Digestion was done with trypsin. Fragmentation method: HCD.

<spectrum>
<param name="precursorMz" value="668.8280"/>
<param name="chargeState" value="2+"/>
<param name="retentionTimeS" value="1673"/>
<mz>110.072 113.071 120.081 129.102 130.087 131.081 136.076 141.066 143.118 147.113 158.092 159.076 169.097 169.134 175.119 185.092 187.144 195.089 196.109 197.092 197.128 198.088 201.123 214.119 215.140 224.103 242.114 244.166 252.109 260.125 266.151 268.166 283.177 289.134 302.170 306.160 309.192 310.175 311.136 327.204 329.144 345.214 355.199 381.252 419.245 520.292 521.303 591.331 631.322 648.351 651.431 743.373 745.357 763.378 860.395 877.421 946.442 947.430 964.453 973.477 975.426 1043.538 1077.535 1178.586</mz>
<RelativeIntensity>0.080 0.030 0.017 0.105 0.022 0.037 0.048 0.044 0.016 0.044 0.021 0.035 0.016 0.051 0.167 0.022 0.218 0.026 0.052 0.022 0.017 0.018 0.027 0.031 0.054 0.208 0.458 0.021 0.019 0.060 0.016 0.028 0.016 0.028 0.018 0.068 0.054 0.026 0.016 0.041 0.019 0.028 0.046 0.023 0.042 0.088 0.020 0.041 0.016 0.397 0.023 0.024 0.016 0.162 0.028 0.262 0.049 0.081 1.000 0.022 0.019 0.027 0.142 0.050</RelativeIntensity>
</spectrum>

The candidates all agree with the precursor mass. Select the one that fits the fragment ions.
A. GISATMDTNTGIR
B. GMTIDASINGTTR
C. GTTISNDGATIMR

Answer: C
Totals of matched b and y ions: 1 for A, 1 for B and 13 for C.

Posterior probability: 99%
Fragment assignments:
a2: 131.081
b2-H2O: 141.066
y1-NH3: 158.092
b2: 159.076
y1: 175.119
internal-TI-CO: 187.144
internal-TI-H2O: 197.128
internal-IS: 201.123
internal-TI: 215.140
b3-H2O: 242.114
b3: 260.125
y2-NH3: 289.134
internal-TIS: 302.170
y2: 306.160
b4-H2O: 355.199
y3: 419.245
y4: 520.292
y5: 591.331
y6-NH3: 631.322
y6: 648.351
y7: 763.378
y8-NH3: 860.395
y8: 877.421
y9-H2O: 946.442
y9-NH3: 947.430
y9: 964.453
y10: 1077.535
y11: 1178.586